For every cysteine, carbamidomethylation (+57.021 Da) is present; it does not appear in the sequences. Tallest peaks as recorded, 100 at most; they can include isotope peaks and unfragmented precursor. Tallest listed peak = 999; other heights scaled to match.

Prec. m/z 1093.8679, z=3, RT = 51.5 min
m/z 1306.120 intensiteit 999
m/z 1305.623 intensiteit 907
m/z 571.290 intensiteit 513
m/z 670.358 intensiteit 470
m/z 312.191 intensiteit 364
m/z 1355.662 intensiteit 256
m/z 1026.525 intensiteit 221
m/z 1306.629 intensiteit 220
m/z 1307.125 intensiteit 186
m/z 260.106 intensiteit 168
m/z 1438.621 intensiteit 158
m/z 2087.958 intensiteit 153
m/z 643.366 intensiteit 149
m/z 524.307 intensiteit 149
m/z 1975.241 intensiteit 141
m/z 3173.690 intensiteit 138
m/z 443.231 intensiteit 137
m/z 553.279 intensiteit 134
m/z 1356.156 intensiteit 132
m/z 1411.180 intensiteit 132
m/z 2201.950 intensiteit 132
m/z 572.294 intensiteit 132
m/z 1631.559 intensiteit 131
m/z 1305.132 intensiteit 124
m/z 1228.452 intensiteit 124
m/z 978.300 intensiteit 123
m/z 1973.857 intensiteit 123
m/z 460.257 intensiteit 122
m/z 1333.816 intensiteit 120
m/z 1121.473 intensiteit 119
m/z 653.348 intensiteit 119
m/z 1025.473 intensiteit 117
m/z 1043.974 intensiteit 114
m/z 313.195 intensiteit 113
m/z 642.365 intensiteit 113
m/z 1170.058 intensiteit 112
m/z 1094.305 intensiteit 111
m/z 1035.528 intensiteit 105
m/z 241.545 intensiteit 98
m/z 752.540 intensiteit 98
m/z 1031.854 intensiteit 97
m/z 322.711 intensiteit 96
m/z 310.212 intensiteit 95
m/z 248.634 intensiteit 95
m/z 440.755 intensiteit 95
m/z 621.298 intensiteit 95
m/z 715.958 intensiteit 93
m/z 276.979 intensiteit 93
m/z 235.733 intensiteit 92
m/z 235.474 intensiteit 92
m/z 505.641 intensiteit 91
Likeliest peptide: TPLMQVPVLVDLNGNHLWVN[Deamidated]CEQHYSSK 40%; or TPLMQVPVLVDLN[Deamidated]GNHLWVNCEQHYSSK 25%; or TPLMQVPVLVDLNGNHLWVNCEQ[Deamidated]HYSSK 10%; or TPLMQVPVLVDLNGN[Deamidated]HLWVNCEQHYSSK 5%
Taxon: Glycine max
Peak identities (first sequence):
* 260.106 = internal MQ
* 310.212 = internal PVL
* 312.191 = b3
* 313.195 = b3 M+1
* 443.231 = b4
* 524.307 = internal PVLVD
* 553.279 = b5-H2O
* 571.290 = b5
* 572.294 = b5 M+1
* 621.298 = y5
* 642.365 = a6
* 670.358 = b6
* 1043.974 = y17²⁺
* 1305.623 = y22²⁺
* 1306.120 = y22²⁺ M+1
* 1306.629 = y22²⁺ M+2
* 1307.125 = y22²⁺ M+3
* 1973.857 = y16
* 2201.950 = y18

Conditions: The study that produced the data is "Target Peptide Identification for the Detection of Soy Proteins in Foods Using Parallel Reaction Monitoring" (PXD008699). Source species: Glycine max. Recorded for this sample: material: seed (soy ingredient); extract: Tris-HCl urea DTT PVPP buffer, tryptic digest. Enzyme: trypsin. Fragment spectra were generated by HCD and measured on Q Exactive.